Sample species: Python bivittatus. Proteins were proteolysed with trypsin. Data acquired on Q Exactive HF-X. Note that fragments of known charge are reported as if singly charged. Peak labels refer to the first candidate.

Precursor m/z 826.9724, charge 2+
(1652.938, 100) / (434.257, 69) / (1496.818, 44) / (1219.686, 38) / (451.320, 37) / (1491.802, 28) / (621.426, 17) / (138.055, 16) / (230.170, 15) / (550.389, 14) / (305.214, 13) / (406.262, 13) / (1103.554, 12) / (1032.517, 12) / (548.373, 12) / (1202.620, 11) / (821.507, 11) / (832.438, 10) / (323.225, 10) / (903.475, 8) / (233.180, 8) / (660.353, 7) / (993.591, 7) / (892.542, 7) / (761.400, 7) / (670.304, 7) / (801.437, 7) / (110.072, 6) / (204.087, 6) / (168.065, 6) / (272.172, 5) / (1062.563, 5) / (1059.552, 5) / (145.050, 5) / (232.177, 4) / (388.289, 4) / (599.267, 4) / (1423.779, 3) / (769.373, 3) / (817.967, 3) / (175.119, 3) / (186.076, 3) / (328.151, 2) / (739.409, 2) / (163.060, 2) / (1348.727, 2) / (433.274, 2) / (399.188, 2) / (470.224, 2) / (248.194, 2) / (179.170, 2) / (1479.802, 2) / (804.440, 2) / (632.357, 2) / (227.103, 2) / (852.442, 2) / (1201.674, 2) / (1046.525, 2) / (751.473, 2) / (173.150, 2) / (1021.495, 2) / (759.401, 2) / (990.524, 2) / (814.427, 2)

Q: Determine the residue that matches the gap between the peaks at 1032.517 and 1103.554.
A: Gap: 71.037 | Match: alanine (A) | Residue mass: 71.037

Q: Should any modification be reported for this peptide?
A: Yes, specifically a TMTpro tag on the N-terminus and a TMTpro tag on K10.

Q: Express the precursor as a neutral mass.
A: The value is 1651.930 Da, the product of (m/z − 1.00728) and 2.

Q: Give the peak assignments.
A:
internal-PE	227.103
tag ion	305.214
internal-PET	328.151
internal-PETA	399.188
a1	406.262
b1	434.257
y1	451.320
internal-PETAA	470.224
y2	550.389
internal-PETAAE	599.267
y3	621.426
a3	632.357
b3	660.353
b4	761.400
a5	804.440
b5-H2O	814.427
p-H2O++	817.967
y5	821.507
b5	832.438
y6	892.542
b6	903.475
y7	993.591
b7	1032.517
b8	1103.554
y9-H2O	1201.674
b9	1202.620
y9	1219.686
p	1652.938

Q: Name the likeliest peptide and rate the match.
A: (+304.21)-EPETAAEAVK(+304.21) - firm